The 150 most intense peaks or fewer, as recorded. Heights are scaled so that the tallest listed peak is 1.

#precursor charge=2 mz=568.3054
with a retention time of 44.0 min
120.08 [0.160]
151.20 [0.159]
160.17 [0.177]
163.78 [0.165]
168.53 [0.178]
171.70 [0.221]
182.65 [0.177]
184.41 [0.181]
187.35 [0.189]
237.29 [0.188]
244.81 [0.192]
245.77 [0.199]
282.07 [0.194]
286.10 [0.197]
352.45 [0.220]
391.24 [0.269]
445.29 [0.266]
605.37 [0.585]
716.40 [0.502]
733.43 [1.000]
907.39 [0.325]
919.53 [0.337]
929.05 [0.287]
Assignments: y3 at 391.24, y5 at 605.37, y6 at 733.43, y8 at 919.53, y6-NH3 at 716.40, b3-H2O at 286.10
Proposed peptide: ESSVQTLIMK (prob. 90%)
Mods: none
Elemental formula: C48H86N12O17S
Error: +0.7 ppm
Intensity explained: 45%
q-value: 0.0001
Taxon: Staphylococcus aureus
Neutral mass: 1134.596 Da
Residues the ladder does not order: E1-S2, S3-V4, T6-L7, I8-K10

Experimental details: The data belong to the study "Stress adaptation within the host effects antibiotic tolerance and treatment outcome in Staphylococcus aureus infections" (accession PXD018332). The sample material stems from Staphylococcus aureus. The study asks how host-mediated stress (acidic pH, neutrophils, murine abscesses) and antibiotic treatment promote antibiotic-tolerant persisters in Staphylococcus aureus. Proteomics of insoluble protein fractions was used to link protein aggregation with dormancy and regrowth. Sample details: extract: insoluble protein fraction, trypsin digest. For digestion, trypsin was used. Instrument: Q Exactive.